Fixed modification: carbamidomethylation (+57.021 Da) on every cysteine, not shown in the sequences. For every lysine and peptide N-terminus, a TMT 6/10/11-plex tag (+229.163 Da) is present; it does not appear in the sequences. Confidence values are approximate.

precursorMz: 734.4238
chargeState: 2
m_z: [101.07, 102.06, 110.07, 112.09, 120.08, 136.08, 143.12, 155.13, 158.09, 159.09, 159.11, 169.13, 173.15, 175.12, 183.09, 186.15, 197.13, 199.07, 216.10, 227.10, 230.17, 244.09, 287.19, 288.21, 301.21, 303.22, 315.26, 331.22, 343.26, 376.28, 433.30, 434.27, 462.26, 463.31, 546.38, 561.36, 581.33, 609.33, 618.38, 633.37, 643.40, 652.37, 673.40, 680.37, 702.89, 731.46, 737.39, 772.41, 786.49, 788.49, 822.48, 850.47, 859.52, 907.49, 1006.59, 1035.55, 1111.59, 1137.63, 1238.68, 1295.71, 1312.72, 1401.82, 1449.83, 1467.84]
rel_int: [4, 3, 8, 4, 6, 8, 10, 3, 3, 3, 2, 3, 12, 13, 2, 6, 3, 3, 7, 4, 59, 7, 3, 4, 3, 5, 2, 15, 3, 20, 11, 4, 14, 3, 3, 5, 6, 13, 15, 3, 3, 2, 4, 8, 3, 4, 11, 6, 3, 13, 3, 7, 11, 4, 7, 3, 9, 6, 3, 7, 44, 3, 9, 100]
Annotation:
376.28,y1
433.30,y2
561.36,y3
618.38,y4
731.46,y5
788.49,y6
859.52,y7
1006.59,y8
1137.63,y9
331.22,b1
462.26,b2
609.33,b3
680.37,b4
737.39,b5
850.47,b6
907.49,b7
1035.55,b8
303.22,a1
434.27,a2
581.33,a3
652.37,a4
822.48,a6
1467.84,precursor
101.07,imm(Q)
120.08,imm(F)
230.17,whole tag
Leading candidate: TMFAGLGQGK - 99%
Chemical formula: C60[13C]8H112N14[15N]2O17S; Precursor error: +0.6 ppm; Intensity explained: 62%; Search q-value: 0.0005; Protein: ATP-dependent protease ATPase subunit HslU (hslU, Q0KF69); Protein positions: 201-210; Taxon: Cupriavidus necator; Residues the ladder does not order: none

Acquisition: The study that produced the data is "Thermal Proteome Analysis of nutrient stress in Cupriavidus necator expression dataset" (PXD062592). The sample originates from Cupriavidus necator H16. Sample conditions: strain: H16; material: cells. Cleavage enzyme: trypsin. Run on Q Exactive. These are deconvoluted peaks, so an ion of higher charge, the precursor included, can appear at its 1+ m/z.